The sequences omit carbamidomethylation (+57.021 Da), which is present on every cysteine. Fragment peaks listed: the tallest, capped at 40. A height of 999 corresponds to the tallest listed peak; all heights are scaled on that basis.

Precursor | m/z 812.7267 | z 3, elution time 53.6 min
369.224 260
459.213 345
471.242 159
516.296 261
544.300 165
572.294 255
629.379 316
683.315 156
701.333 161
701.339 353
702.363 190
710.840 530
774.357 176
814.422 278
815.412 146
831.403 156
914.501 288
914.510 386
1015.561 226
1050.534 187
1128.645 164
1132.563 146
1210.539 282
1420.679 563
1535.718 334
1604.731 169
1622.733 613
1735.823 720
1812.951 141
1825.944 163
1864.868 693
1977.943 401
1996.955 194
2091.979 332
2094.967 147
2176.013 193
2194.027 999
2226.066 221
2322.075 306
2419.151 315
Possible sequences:
1. LETDLEISDPLSEYEMLSHSK, probability 99%
Mods: none
Molecular formula: C105H166N24O40S
Monoisotopic mass: 2435.1414 Da
Precursor error: +6.9 ppm
Explained intensity: 61%
Bond coverage: 10 of 20
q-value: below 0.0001
Protein: glycine dehydrogenase (aminomethyl-transferring) (gcvP, A0A3M7TGG4)
Protein positions: 44-64
Organism: Chryseobacterium nematophagum
Neutral mass: 2435.158 Da
Stretches of unproven order: L1-E2, T3-D4, P10-L11, S12-Y14, M16-K21
Assignments:
369.224 260 n/a
459.213 345 b4+
471.242 159 DLEI internal
516.296 261 n/a
544.300 165 a5+
572.294 255 b5+
629.379 316 n/a
683.315 156 b6-H2O+
701.333 161 b6+
701.339 353 n/a
702.363 190 y6+
710.840 530 y12++
774.357 176 n/a
814.422 278 b7+
815.412 146 n/a
831.403 156 y7+
914.501 288 n/a
914.510 386 n/a
1015.561 226 n/a
1050.534 187 n/a
1128.645 164 n/a
1132.563 146 n/a
1210.539 282 y10+
1420.679 563 y12+
1535.718 334 y13+
1604.731 169 y14-H2O+
1622.733 613 y14+
1735.823 720 y15+
1812.951 141 n/a
1825.944 163 n/a
1864.868 693 y16+
1977.943 401 y17+
1996.955 194 n/a
2091.979 332 n/a
2094.967 147 n/a
2176.013 193 y19-H2O+
2194.027 999 y19+
2226.066 221 n/a
2322.075 306 n/a
2419.151 315 n/a

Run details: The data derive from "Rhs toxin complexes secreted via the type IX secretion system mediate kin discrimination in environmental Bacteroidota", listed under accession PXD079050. The sample was sourced from Chryseobacterium nematophagum. Conditions of this sample: material: culture supernatant (secreted proteins); time: overnight culture; extract: TCA precipitation. Proteins were digested with trypsin. Instrument used: timsTOF HT.